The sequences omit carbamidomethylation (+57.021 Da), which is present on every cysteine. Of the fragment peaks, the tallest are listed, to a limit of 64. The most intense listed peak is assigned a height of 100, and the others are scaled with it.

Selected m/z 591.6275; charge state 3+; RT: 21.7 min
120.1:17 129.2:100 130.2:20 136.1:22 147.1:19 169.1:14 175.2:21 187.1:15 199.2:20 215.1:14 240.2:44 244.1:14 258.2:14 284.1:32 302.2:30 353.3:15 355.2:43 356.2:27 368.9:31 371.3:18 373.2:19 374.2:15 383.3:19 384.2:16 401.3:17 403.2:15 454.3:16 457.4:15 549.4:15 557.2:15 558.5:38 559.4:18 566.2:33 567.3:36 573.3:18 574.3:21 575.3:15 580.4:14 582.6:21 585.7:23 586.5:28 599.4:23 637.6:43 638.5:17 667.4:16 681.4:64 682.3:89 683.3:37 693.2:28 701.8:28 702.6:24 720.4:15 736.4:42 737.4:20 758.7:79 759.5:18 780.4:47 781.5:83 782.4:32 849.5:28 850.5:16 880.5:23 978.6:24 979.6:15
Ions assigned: 175.2 -> y_1 +R; 599.4 -> y_4 +NFY; 736.4 -> y_5 +H; 368.9 -> y_5^2; 849.5 -> y_6 +I; 978.6 -> y_7 +E; 558.5 -> y_8^2 +H; 637.6 -> y_10^2 +SA; 701.8 -> y_11^2 +E; 758.7 -> y_12^2 +L; 258.2 -> b_2 +EK; 371.3 -> b_3 +L; 240.2 -> b_2-H2O; 353.3 -> b_3-H2O; 120.1 -> Imm-F; 136.1 -> Imm-Y; 737.4 -> y_5 M+1; 850.5 -> y_6 M+1; 979.6 -> y_7 M+1
Leading candidate: EKLESAHEIHNFYR (secure, 99%)
PTMs: none
Precursor error: -2.0 ppm
Bond coverage: 9 of 13
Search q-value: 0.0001
From protein: Spectrin alpha chain (A0A913XIN2)
Protein's organism: Exaiptasia diaphana
Measured neutral mass: 1771.861 Da
Order not shown by the fragments: E1-K2, S5-A6, N11-Y13

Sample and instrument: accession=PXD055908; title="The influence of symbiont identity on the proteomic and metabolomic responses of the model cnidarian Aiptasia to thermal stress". The sample is from Exaiptasia diaphana. Conditions of this sample: material: host tissue fraction (symbionts removed). The protease here was trypsin. Fragmentation was carried out by HCD, with Orbitrap Fusion Lumos as the instrument. Expect fragment mass errors of up to 0.5 m/z.